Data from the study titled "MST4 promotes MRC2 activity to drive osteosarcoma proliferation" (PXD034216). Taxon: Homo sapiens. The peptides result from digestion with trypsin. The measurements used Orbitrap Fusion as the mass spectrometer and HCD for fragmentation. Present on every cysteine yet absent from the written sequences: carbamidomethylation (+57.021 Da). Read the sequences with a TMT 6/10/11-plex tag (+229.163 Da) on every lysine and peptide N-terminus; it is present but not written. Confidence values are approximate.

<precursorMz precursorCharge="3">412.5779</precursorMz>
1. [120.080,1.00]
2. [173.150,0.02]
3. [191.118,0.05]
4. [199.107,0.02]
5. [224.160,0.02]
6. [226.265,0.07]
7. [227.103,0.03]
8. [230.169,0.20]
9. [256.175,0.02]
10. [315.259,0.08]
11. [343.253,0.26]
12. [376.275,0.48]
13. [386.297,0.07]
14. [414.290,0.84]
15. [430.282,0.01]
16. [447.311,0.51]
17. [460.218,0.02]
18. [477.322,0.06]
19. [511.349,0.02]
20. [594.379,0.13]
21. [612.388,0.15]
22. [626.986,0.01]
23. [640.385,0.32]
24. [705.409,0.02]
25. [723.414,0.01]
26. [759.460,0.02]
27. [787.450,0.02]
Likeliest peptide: IAPMM[Oxidation]AK (tentative, 50%); alternatively IAPM[Oxidation]MAK (tentative, 50%)
Too few site-determining ions to place the modification firmly.
Protein: Elongin-A (ELOA, Q14241)
Residues: 754-760
Neutral mass: 1234.712 Da
Fragment matches (first sequence):
1. [120.080,1.00] = ?
2. [173.150,0.02] = ?
3. [191.118,0.05] = ?
4. [199.107,0.02] = ?
5. [224.160,0.02] = y2(2+)
6. [226.265,0.07] = ?
7. [227.103,0.03] = ?
8. [230.169,0.20] = tag ion
9. [256.175,0.02] = ?
10. [315.259,0.08] = a1
11. [343.253,0.26] = b1
12. [376.275,0.48] = y1
13. [386.297,0.07] = a2
14. [414.290,0.84] = b2
15. [430.282,0.01] = y2-17
16. [447.311,0.51] = y2
17. [460.218,0.02] = ?
18. [477.322,0.06] = ?
19. [511.349,0.02] = ?
20. [594.379,0.13] = ?
21. [612.388,0.15] = ?
22. [626.986,0.01] = ?
23. [640.385,0.32] = ?
24. [705.409,0.02] = ?
25. [723.414,0.01] = ?
26. [759.460,0.02] = ?
27. [787.450,0.02] = ?